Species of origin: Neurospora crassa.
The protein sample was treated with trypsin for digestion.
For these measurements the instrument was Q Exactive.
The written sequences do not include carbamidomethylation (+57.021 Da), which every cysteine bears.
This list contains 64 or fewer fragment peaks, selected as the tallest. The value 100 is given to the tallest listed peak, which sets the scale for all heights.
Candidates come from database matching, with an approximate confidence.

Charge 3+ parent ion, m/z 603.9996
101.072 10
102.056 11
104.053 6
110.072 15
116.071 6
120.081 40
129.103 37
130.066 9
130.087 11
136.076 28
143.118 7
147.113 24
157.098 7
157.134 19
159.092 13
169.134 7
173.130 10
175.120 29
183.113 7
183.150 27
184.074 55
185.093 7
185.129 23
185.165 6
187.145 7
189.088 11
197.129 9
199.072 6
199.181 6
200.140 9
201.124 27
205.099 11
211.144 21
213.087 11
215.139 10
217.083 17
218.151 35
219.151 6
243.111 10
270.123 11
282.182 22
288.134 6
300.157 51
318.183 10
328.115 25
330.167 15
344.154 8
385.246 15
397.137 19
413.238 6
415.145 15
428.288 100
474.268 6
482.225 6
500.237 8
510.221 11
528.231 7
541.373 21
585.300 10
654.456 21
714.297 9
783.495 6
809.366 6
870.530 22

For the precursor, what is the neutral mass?
(m/z − 1.00728) × 3 = 1808.977 Da.

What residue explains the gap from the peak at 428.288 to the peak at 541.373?
The distance between the peaks is 113.085, which fits the residue mass of leucine or isoleucine (L/I), 113.084.

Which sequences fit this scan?
LADIPDDSLSELLPIAK
Conf.: confident
Other possibilities: n/a

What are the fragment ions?
428.288 = y4, 300.157 = b3, 129.103 = y1-18, 218.151 = y2, 201.124 = y2-17, 328.115 = internal PDD, 147.113 = y1, 185.129 = b2, 870.530 = y8, 282.182 = internal PIA, 541.373 = y5, 654.456 = y6, 157.134 = a2, 385.246 = a4, 415.145 = internal PDDS, 330.167 = internal LSE, 130.087 = y1-17, 102.056 = imm E, 200.140 = y2-18, 528.231 = internal PDDSL, 783.495 = y7, 413.238 = b4, 809.366 = b8-18

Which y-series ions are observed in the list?
y1, y2, y4, y5, y6, y7 and y8.

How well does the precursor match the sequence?
Calculated m/z 603.9997 implies an error of -0.1 ppm.